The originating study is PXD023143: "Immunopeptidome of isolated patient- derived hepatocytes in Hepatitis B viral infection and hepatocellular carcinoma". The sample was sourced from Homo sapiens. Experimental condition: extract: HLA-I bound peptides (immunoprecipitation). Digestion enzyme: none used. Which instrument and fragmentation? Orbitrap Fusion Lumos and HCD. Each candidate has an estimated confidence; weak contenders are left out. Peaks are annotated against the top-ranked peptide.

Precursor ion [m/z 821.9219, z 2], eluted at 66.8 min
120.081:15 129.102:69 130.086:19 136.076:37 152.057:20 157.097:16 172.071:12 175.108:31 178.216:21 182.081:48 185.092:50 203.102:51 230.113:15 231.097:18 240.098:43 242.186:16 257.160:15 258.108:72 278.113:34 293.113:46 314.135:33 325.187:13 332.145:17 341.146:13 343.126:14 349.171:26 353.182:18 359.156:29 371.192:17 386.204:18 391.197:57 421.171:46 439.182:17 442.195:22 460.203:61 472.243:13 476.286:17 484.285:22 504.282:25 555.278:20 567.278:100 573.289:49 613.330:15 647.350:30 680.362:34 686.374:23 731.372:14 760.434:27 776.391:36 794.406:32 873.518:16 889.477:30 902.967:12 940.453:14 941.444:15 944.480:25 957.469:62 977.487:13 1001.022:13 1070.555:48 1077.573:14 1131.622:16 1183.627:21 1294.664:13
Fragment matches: 182.081 (y1 +Y); 439.182 (y3 +QE); 567.278 (y4 +K); 680.362 (y5 +I); 794.406 (y6 +N); 957.469 (y7 +Y); 1070.555 (y8 +L); 1183.627 (y9 +I); 203.102 (b2 +TT); 332.145 (b3 +E); 460.203 (b4 +Q); 573.289 (b5 +I); 686.374 (b6 +L); 293.113 (y2-H2O); 421.171 (y3-H2O); 776.391 (y6-H2O); 1294.664 (y10-NH3); 647.350 (y10-H2O(2+)); 185.092 (b2-H2O); 314.135 (b3-H2O); 442.195 (b4-H2O); 555.278 (b5-H2O); 175.108 (a2); 230.113 (int(EQ-CO)); 231.097 (int(TE)); 240.098 (int(EQ-H2O)); 242.186 (int(IK)); 257.160 (int(KQ)); 258.108 (int(EQ)); 278.113 (int(YN)); 341.146 (int(TEQ-H2O)); 353.182 (int(EQI-H2O)); 359.156 (int(TEQ)); 371.192 (int(EQI)); 386.204 (int(KQE)); 391.197 (int(LYN)); 472.243 (int(TEQI)); 484.285 (int(NIKQ)); 504.282 (int(ILYN)); 136.076 (imm(Y))
Peptide: TTEQILYNIKQEY
ID confidence: 0.99
Mods: none; Molecular formula: C74H115N17O25; Monoisotopic mass: 1641.8250 Da; Backbone bonds with an ion: 10 of 12; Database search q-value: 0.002; Protein's organism: Homo sapiens; Precursor neutral mass: 1641.829 Da